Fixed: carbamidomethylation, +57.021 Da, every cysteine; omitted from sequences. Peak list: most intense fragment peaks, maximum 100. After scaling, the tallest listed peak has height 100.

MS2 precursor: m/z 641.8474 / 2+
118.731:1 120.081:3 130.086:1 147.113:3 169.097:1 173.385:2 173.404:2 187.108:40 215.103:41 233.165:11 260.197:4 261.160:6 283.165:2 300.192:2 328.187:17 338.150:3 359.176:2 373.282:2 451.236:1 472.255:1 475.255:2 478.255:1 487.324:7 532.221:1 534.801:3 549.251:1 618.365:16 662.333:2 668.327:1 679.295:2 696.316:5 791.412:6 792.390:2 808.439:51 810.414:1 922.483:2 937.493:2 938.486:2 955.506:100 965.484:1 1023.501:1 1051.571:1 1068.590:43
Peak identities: none made
Putative IDs: none found
Measured neutral mass: 1281.680 Da

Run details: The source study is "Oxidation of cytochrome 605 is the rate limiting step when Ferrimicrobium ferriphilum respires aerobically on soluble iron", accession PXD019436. organism=Ferrimicrobium acidiphilum DSM 19497. Conditions of this sample: run type: fraction series; strain: DSM 19497; material: cells; fraction: basic reverse phase fraction 07. The protease here was trypsin. Acquisition: HCD on Orbitrap Fusion.